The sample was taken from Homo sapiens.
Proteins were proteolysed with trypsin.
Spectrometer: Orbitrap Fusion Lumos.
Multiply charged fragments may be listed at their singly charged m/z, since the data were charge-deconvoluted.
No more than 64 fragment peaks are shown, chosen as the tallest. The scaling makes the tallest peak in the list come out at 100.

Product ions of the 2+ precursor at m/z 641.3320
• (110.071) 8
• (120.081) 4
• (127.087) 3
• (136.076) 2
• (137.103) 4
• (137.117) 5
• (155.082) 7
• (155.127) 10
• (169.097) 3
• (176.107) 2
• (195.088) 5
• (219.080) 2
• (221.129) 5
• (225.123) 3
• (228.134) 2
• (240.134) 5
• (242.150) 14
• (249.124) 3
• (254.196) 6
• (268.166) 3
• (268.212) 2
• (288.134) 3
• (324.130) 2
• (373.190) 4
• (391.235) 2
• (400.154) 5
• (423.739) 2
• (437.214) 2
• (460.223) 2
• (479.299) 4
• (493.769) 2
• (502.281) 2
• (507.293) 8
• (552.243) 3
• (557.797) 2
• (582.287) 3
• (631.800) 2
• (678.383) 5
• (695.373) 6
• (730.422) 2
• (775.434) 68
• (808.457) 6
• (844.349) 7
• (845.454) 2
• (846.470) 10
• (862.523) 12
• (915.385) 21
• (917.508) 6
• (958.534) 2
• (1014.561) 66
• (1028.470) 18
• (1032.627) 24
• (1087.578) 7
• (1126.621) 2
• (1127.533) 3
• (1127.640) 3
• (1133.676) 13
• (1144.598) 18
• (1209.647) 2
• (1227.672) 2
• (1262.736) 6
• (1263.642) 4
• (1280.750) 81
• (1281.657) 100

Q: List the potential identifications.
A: HGEIDYEAIVK(+8.01)
Probability correct: 99%

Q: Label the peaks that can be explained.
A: 1281.657 = precursor, 915.385 = b8, 1028.470 = b9, 1144.598 = y10, 155.127 = y1, 110.071 = immonium H, 844.349 = b7, 1087.578 = y9, 254.196 = y2, 137.117 = y1-H2O, 195.088 = b2, 1127.533 = b10, 552.243 = b5, 958.534 = y8, 324.130 = b3, 845.454 = y7, 730.422 = y6, 136.076 = immonium Y, 437.214 = b4